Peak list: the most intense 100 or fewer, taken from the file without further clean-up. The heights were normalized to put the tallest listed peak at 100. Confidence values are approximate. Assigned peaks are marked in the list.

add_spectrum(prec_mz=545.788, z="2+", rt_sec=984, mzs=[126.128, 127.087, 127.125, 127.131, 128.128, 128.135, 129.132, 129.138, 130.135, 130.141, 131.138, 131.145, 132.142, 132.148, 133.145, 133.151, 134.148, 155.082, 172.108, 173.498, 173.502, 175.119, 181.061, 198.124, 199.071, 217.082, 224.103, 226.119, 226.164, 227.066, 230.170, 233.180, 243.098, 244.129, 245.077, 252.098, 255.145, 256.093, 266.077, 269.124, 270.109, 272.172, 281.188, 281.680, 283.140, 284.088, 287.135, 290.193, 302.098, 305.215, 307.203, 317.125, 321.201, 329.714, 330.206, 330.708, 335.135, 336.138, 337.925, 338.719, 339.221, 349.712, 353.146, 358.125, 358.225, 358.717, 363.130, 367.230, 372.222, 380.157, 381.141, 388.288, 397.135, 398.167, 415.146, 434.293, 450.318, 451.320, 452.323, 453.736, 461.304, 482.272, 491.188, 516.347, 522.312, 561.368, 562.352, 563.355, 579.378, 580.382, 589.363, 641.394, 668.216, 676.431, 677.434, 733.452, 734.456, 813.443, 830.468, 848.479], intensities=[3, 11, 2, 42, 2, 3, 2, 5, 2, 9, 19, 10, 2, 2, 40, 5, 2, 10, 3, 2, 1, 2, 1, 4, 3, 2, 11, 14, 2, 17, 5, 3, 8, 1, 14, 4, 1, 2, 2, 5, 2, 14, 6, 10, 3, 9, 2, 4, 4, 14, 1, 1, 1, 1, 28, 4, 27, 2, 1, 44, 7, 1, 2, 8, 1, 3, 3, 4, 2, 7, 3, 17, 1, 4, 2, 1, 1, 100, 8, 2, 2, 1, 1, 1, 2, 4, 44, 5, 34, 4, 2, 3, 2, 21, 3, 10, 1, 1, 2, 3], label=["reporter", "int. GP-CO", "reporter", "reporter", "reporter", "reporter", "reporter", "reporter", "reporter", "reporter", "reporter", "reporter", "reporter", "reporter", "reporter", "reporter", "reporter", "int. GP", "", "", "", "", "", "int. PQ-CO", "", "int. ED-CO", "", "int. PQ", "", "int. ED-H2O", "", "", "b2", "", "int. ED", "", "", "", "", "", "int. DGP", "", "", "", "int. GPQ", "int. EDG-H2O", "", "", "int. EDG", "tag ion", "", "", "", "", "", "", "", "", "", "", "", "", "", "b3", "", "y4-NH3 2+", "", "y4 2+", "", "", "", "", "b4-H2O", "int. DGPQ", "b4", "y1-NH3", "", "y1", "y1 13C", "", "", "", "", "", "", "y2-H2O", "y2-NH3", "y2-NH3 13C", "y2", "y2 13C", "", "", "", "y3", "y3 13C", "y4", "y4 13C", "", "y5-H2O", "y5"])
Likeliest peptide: [+42.0106]-AEDGPQK[+304.2071], firm
Calculated monoisotopic mass: 1089.5627 Da; Explained intensity: 67%; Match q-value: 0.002; Source protein: Olfactory marker protein (Omp, P08523); Position in protein: 2-8; Organism: Rattus norvegicus; Observed mass: 1089.561 Da; Order not fixed by the main ion series: A1-E2

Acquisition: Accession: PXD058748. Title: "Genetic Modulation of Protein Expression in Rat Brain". The sample is from Rattus norvegicus. The sample: material: whole brain. The digesting enzyme was trypsin. Instrument: Orbitrap Fusion; fragmentation: HCD.